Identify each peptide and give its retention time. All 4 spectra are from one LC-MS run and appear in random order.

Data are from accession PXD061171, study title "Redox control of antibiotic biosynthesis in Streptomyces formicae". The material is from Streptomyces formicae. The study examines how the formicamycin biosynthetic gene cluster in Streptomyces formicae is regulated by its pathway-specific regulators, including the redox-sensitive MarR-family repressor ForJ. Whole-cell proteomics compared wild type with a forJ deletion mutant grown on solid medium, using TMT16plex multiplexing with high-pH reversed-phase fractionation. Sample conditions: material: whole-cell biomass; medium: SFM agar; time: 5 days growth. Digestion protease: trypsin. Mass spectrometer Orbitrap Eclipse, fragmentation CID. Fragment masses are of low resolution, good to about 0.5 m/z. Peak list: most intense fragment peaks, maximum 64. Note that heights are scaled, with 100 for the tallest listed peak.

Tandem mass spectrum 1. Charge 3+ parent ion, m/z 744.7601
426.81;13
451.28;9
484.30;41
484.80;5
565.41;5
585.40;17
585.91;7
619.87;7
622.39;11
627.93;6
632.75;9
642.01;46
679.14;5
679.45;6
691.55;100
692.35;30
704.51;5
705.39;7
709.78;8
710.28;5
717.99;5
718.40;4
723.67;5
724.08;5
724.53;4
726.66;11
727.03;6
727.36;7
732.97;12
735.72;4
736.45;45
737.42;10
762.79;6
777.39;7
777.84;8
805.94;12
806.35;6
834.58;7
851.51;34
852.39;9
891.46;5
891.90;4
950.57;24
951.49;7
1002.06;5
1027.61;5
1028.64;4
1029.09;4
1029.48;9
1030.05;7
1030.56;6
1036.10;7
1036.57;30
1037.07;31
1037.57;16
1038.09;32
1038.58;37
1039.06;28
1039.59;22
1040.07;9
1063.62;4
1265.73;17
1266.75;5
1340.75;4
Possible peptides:
1. [TMTpro]-K[TMTpro]DDTTIVDGGGNK[TMTpro] [0.99]
Ion assignments:
y1	451.28
b3 2+	484.30
y2	565.41
b5 2+	585.40
y3	622.39
b6 2+	642.01
y4	679.45
b7 2+	691.55
y5-H2O	718.40
y5	736.45
y5 13C	737.42
b9 2+	777.84
b10 2+	805.94
y6	851.51
y6 13C	852.39
b12 2+	891.46
y7	950.57
y7 13C	951.49
y8	1063.62
y10	1265.73
y10 13C	1266.75
RT: 53.1 min

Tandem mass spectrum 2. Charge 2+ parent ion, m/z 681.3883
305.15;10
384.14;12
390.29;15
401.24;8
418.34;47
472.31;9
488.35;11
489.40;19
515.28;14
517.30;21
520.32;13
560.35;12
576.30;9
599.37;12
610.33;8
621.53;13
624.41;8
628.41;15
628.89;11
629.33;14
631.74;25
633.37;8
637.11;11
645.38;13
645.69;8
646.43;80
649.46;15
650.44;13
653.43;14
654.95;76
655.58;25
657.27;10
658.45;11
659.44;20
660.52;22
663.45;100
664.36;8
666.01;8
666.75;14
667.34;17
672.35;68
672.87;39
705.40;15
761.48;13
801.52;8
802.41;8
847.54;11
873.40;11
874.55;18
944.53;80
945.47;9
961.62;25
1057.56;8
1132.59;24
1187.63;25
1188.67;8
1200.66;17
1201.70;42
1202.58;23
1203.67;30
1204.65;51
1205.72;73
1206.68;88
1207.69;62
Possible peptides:
1. [TMTpro]-IAASNISPER [0.99]
Ion assignments:
a1	390.29
y3	401.24
b1	418.34
y4	488.35
b2	489.40
b3	560.35
precursor-H2O 2+	672.35
b5	761.48
y8	873.40
b6	874.55
y9	944.53
y9 13C	945.47
b7	961.62
b9	1187.63
b9 13C	1188.67
RT: 53.0 min

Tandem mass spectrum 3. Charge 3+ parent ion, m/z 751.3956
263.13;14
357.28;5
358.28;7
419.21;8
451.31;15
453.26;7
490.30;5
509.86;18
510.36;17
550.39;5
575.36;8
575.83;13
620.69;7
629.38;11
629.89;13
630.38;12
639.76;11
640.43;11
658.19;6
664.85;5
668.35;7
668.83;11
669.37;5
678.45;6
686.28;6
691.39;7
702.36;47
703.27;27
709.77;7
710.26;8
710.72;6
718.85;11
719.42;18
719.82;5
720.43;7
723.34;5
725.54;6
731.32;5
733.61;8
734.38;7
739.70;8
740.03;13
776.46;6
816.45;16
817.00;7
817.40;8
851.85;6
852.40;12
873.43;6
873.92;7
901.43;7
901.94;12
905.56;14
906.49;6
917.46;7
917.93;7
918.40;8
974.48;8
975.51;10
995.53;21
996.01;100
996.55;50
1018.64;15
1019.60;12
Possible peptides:
1. [TMTpro]-TLTVWIMEGTNPDARPF [0.99]
Ion assignments:
y2	263.13
y3	419.21
y4	490.30
b6 2+	509.86
b8 2+	639.76
b9 2+	668.83
y6	702.36
y6 13C	703.27
b10 2+	718.85
b4	719.42
y7	816.45
y14 2+	817.00
b5	905.56
b5 13C	906.49
y8	917.46
y9	974.48
b15 2+	996.01
b6	1018.64
b6 13C	1019.60
RT: 100.6 min

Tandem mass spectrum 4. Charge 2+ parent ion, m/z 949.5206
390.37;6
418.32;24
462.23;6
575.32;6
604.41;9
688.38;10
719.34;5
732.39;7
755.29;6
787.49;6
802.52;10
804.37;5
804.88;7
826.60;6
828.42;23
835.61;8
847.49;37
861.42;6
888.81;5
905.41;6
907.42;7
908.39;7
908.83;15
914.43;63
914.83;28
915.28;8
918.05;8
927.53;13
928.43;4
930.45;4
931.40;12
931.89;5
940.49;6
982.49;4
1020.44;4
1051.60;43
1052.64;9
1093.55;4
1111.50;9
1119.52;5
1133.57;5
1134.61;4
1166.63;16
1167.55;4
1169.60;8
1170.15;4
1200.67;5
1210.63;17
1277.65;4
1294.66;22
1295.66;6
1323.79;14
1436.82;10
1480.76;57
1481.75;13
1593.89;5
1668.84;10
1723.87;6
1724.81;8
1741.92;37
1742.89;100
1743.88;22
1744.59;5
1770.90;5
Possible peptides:
1. [TMTpro]-LWQDTYVLLTGER [0.99]
Ion assignments:
a1	390.37
b1	418.32
y4	462.23
y5	575.32
b2	604.41
y6	688.38
b3	732.39
y7	787.49
b4	847.49
b5-H2O	930.45
b5-NH3	931.40
precursor-H2O 2+	940.49
y9	1051.60
y9 13C	1052.64
b6-H2O	1093.55
b6	1111.50
y10	1166.63
y10 13C	1167.55
b7	1210.63
y11-NH3	1277.65
y11	1294.66
y11 13C	1295.66
b8	1323.79
b9	1436.82
y12	1480.76
y12 13C	1481.75
b12	1723.87
RT: 101.2 min